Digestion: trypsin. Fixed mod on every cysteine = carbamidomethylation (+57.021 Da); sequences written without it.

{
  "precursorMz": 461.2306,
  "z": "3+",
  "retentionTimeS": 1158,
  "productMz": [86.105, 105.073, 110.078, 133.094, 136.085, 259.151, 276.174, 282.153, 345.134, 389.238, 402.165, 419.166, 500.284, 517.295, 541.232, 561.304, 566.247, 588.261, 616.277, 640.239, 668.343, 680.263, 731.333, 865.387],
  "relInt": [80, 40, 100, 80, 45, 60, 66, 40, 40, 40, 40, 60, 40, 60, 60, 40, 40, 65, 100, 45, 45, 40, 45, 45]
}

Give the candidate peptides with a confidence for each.
M[Oxidation]RDFNNAQITR [0.99]

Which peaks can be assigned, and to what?
276.174 = y2 +TR; 389.238 = y3 +I; 517.295 = y4 +Q; 259.151 = y4^2; 419.166 = b3 +M[Oxidation]RD; 566.247 = b4 +F; 680.263 = b5 +N; 865.387 = b7 +NA; 500.284 = y4-17; 616.277 = b5-64

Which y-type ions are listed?
y2, y3 and y4.

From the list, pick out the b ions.
b3, b4, b5 and b7.